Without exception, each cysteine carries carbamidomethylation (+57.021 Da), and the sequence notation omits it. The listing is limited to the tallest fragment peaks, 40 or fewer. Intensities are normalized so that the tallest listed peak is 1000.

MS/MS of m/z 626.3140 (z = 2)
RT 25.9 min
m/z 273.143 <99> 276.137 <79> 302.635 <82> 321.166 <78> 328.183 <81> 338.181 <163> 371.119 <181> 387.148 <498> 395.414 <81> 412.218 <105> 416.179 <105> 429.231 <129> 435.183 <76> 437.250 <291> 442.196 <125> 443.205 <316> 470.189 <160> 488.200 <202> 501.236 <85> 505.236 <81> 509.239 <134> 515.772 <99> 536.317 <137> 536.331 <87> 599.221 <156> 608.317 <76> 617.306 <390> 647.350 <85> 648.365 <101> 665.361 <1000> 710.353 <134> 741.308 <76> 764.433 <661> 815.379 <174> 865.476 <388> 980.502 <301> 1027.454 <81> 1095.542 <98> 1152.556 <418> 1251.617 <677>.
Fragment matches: 338.181 [y2 +YR], 437.250 [y3 +V], 536.317 [y4 +V], 665.361 [y5 +E], 764.433 [y6 +V], 865.476 [y7 +T], 980.502 [y8 +D], 1095.542 [y9 +D], 1152.556 [y10 +G], 387.148 [b4], 488.200 [b5 +T], 815.379 [b8 +VEV], 647.350 [y5-H2O], 470.189 [b5-H2O], 617.306 [precursor-H2O^2], 1251.617 [precursor], 429.231 [int(TVEV)]
Sequences that fit:
1) VGDDTVEVVYR - 0.99
Modified residues: none
Precursor mass error: -0.7 ppm
Share of listed intensity explained: 70%
From protein: Leu/Ile/Val-binding protein homolog 6 (BruAb2_0578, Q578E0)
Position in protein: 58-68
Protein's organism: Brucella abortus
Order not fixed by the main ion series: Y10-R11

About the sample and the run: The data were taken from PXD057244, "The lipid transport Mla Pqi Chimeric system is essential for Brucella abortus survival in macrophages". The sample is from Brucella abortus. Sample conditions: material: cell lysate; extract: Strep-tag affinity pull-down of MpcA (MagStrep XT beads). The digest was prepared with trypsin. The mass spectrometer was timsTOF Pro.